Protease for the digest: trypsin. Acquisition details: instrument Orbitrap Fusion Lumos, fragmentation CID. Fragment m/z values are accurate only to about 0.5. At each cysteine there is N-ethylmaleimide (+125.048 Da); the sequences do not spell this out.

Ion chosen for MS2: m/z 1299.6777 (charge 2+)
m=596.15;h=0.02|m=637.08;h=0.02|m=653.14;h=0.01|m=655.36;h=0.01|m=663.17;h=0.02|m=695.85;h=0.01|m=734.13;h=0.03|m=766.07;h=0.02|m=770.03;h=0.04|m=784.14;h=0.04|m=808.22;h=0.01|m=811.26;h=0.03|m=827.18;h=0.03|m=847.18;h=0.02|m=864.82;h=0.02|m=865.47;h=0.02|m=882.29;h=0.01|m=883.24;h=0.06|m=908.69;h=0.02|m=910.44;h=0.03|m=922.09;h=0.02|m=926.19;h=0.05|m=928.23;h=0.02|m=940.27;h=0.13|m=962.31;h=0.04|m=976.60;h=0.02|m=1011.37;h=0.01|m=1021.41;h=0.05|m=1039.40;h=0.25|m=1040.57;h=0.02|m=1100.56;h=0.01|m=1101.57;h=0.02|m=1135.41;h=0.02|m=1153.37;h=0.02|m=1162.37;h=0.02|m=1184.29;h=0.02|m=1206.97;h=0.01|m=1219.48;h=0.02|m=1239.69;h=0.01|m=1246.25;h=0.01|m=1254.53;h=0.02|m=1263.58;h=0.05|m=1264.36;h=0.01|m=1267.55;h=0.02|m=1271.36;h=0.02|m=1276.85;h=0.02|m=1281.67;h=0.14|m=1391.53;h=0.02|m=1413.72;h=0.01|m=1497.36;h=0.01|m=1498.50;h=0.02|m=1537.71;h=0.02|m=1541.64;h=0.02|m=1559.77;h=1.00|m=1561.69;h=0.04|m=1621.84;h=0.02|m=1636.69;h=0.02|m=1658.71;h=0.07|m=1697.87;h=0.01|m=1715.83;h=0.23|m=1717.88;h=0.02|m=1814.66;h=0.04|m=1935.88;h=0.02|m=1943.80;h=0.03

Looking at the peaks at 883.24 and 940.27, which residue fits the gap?
Subtraction gives 57.03, which matches the residue mass of glycine (G) (57.02).

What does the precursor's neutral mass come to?
2597.341 Da, found by subtracting 1.00728 from the m/z and multiplying the difference by 2.

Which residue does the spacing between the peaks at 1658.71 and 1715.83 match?
Peak-to-peak difference 57.12; matches glycine (G), residue mass 57.02.

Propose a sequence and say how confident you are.
EAEVIIEVGVPAQTTVDLASTEAQK (99%)

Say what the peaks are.
663.17 (y6) | 734.13 (y7) | 784.14 (b7) | 883.24 (b8) | 940.27 (b9) | 962.31 (y9) | 1021.41 (b10-18) | 1039.40 (b10) | 1040.57 (b10 M+1) | 1162.37 (y11) | 1263.58 (y12) | 1391.53 (y13) | 1559.77 (y15) | 1658.71 (y16) | 1715.83 (y17) | 1814.66 (y18) | 1935.88 (b19) | 1943.80 (y19)

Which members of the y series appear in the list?
y6, y7, y9, y11, y12, y13, y15, y16, y17, y18 and y19.